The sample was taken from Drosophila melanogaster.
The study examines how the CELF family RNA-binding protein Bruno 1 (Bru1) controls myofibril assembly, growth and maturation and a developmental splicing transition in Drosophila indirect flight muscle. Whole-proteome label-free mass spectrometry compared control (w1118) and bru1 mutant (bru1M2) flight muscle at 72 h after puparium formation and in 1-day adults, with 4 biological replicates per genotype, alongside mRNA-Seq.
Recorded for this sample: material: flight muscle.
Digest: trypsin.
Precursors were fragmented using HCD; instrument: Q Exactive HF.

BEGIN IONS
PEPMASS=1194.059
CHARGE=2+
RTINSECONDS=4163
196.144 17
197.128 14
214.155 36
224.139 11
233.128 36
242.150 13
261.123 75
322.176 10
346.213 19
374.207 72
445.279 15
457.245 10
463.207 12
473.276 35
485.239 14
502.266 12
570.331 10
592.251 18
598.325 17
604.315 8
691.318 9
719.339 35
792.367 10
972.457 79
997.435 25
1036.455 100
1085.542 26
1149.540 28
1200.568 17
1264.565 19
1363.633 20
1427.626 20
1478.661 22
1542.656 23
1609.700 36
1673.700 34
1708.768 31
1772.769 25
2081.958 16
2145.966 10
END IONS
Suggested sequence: QIPYIVMDYDIPM(ox)TVEQC(cam)R (prob. 99%)
Modified residues: oxidation on M13 and carbamidomethylation on C18 | Share of listed intensity explained: 89% | Bonds covered: 13 of 18 | Protein match: NADH dehydrogenase [ubiquinone] 1 alpha subcomplex subunit 6 (ND-B14, Q7JZK1)
Identified fragments: 214.155 a2 | 224.139 b2-H2O | 233.128 PY-CO internal | 242.150 b2 | 261.123 PY internal | 322.176 b3-NH3 | 374.207 IPY internal | 463.207 y3 | 473.276 PYIV internal | 485.239 b4-NH3 | 502.266 b4 | 592.251 y4 | 598.325 b5-NH3 | 604.315 PYIVM internal | 691.318 y5 | 719.339 PYIVMD internal | 792.367 y6 | 972.457 y8-CH4SO | 1036.455 y8 | 1085.542 y9-CH4SO | 1149.540 y9 | 1200.568 y10-CH4SO | 1264.565 y10 | 1363.633 y11-CH4SO | 1427.626 y11 | 1478.661 y12-CH4SO | 1542.656 y12 | 1609.700 y13-CH4SO | 1673.700 y13 | 1708.768 y14-CH4SO | 1772.769 y14 | 2081.958 y17-CH4SO | 2145.966 y17